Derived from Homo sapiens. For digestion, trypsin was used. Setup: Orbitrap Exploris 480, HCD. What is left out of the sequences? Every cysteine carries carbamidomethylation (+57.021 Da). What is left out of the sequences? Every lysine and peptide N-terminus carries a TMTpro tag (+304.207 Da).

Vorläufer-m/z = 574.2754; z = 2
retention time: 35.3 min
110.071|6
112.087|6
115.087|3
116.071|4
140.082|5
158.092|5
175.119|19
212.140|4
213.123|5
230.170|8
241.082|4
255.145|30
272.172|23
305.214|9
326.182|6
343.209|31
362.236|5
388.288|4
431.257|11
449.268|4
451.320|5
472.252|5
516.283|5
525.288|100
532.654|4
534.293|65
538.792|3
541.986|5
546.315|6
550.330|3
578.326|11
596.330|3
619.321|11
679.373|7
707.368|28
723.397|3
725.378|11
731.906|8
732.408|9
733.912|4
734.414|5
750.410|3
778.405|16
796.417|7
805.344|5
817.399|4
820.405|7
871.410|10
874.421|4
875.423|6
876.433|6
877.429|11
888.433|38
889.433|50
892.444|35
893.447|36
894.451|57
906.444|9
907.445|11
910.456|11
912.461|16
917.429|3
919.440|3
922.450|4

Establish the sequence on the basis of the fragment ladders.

Precursor at m/z 574.2754 and 2+, hence neutral mass 1146.536 Da.

The y ions, taken from the C-terminus, build up from water plus a proton (19.018):
y1 175.119: +156.101 = R
y2 272.172: +97.053 = P
y3 343.209: +71.037 = A
y4 472.252: +129.043 = E
y5 619.321: +147.069 = F
Subtracting the last y ion from MH+: 528.22 = a gap (residues unknown)

b ladder, read from the N-terminal end, beginning with a proton (1.007):
b1 362.236: +361.229 = G with the terminal +304.21
b? 805.344: +443.108 = a gap (residues unknown)
Final b -> MH+ less water: 324.19 = a gap (residues unknown)

Between the cleavages of b 362.236 and y 619.321, by the precursor mass: 166.99 = S(+79.97)

Calculated mass 1146.540 Da; matched peptide GS(ph)FEAPR.

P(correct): 0.99
Interpreted peaks: 525.288: precursor-H3PO4++; 343.209: y3; 255.145: y2-NH3; 707.368: b4-H3PO4; 272.172: y2; 175.119: y1; 778.405: b5-H3PO4; 431.257: b2-H3PO4; 619.321: y5; 578.326: b3-H3PO4; 305.214: cleaved tag; 112.087: imm. R-NH3; 326.182: y3-NH3; 362.236: b1; 805.344: b4; 472.252: y4; 158.092: y1-NH3